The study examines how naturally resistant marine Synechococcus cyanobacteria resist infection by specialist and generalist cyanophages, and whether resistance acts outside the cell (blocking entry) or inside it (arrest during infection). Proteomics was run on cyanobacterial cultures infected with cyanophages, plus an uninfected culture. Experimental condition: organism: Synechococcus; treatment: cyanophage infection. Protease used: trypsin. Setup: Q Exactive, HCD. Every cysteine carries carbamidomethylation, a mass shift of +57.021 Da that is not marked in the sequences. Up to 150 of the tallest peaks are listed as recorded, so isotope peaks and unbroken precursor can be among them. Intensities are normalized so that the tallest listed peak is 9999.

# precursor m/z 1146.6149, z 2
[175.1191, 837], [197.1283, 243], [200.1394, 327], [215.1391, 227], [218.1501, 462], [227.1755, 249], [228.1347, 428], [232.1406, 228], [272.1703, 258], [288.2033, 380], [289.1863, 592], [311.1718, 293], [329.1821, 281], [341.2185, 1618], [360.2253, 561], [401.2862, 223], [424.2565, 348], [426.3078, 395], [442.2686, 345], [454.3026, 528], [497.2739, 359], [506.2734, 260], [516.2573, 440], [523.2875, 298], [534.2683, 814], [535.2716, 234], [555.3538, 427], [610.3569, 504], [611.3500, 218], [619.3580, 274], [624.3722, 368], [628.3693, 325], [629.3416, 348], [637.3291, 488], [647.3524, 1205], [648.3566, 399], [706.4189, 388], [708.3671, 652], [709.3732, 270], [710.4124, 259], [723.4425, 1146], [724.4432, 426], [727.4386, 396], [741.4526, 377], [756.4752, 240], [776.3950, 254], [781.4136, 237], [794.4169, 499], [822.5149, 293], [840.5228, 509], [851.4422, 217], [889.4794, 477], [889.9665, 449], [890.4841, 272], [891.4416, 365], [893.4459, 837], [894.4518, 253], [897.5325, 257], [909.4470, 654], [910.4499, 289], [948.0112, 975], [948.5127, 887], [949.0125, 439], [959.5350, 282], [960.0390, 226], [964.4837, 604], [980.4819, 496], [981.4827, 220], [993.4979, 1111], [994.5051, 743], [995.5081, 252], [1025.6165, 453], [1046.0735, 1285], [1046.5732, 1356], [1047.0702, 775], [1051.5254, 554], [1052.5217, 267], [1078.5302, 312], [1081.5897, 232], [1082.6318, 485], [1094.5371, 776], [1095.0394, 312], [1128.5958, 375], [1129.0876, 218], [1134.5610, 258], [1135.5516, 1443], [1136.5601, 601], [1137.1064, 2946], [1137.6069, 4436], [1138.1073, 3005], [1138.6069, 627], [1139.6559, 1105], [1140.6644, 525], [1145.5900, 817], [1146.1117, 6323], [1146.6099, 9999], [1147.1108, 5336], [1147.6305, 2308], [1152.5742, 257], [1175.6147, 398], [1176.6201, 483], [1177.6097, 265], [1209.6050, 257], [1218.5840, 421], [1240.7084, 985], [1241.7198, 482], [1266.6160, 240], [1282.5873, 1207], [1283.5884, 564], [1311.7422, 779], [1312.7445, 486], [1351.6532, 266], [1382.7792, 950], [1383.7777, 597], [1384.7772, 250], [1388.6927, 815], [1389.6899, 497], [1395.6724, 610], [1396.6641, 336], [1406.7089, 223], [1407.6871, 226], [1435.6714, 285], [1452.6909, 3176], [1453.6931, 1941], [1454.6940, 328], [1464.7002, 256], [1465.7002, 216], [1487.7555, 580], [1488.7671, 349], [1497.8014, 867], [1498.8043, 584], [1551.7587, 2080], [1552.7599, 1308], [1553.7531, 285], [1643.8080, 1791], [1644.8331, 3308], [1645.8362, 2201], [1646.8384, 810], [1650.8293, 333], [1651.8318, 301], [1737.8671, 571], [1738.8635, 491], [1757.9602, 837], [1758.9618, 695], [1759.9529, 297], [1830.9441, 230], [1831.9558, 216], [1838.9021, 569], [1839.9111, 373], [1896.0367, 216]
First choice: IINITSVVGLM[+15.9949]GNAGQANYAAAK
Assignment confidence: good, 90%
Modified residues: oxidation on M11; Matched intensity: 43%; Bond coverage: 19 of 22; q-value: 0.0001; Residues whose order the peaks leave open: G15-Q16, A22-K23
Assignments:
ion	m/z
y2+	218.1501
y3+	289.1863
y4+	360.2253
y5+	523.2875
y6+	637.3291
y7+	708.3671
y9+	893.4459
y10+	964.4837
y11+	1078.5302
y12+	1135.5516
y13+	1282.5873
y14+	1395.6724
y15+	1452.6909
y16+	1551.7587
y17+	1650.8293
y18+	1737.8671
y19+	1838.9021
b2+	227.1755
b3+	341.2185
b4+	454.3026
b5+	555.3538
b7+	741.4526
b8+	840.5228
b9+	897.5325
y2-H2O+	200.1394
y13-CH4SO+	1218.5840
y15-CH4SO+	1388.6927
y15-NH3+	1435.6714
y16-CH4SO+	1487.7555
b6-H2O+	624.3722
b7-H2O+	723.4425
b8-H2O+	822.5149
b11-H2O+	1139.6559
a4+	426.3078
prec++	1146.6099
int NIT-H2O	311.1718
int NIT	329.1821
int INIT	442.2686
y7+ 13C	709.3732
b7-H2O+ 13C	724.4432
y9+ 13C	894.4518
y12+ 13C	1136.5601
b11-H2O+ 13C	1140.6644
prec++ 13C	1147.1108
y13+ 13C	1283.5884
y15-CH4SO+ 13C	1389.6899
y14+ 13C	1396.6641
y15+ 13C	1453.6931
y15+ 13C2	1454.6940
y16-CH4SO+ 13C	1488.7671
y16+ 13C	1552.7599
y16+ 13C2	1553.7531
y17+ 13C	1651.8318
y18+ 13C	1738.8635
y19+ 13C	1839.9111